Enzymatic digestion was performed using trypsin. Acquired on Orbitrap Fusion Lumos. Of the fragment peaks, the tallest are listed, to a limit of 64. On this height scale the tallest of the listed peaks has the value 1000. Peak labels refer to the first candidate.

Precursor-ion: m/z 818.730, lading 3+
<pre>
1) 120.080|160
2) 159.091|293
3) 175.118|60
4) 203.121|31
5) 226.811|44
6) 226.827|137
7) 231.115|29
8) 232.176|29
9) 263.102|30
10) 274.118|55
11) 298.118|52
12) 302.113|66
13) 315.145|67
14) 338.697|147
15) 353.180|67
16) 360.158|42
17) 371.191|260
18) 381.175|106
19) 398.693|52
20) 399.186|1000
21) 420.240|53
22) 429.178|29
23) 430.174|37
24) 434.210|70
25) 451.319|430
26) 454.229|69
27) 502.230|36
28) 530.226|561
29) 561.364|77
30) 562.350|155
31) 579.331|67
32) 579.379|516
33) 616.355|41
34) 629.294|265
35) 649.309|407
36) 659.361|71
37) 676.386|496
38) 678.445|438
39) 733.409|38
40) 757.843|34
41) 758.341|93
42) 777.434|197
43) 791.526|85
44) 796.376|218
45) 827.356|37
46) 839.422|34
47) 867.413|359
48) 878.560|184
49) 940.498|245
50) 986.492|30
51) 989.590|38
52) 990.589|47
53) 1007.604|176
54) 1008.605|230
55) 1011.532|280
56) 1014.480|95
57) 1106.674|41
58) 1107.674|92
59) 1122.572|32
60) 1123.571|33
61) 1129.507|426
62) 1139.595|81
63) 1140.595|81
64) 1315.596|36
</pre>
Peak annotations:
120.08	F immonium
159.09	W immonium
175.12	y1
338.70	y6^2
420.24	b1
430.17	internal DWQ
579.33	y5
649.31	b3
659.36	y6-NH3
676.39	y6
777.43	y7
796.38	b4
839.42	a5
867.41	b5
940.50	y8
986.49	a6
1011.53	y9
1014.48	b6
1122.57	y10-NH3
1123.57	y10-NH3 isotope
1129.51	b7
1139.60	y10
1140.60	y10 isotope
1315.60	b8
Potential peptides:
* [+304.2071]-DNDFAFDWQAYTPPVAHR (prob. 99%)
Chemical formula: C107[13C]7H157N27[15N]2O32 | Theoretical neutral mass: 2453.1725 Da | Bond coverage: 13 of 17 | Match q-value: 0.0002 | Order not fixed by the main ion series: N2-D3, P14-H17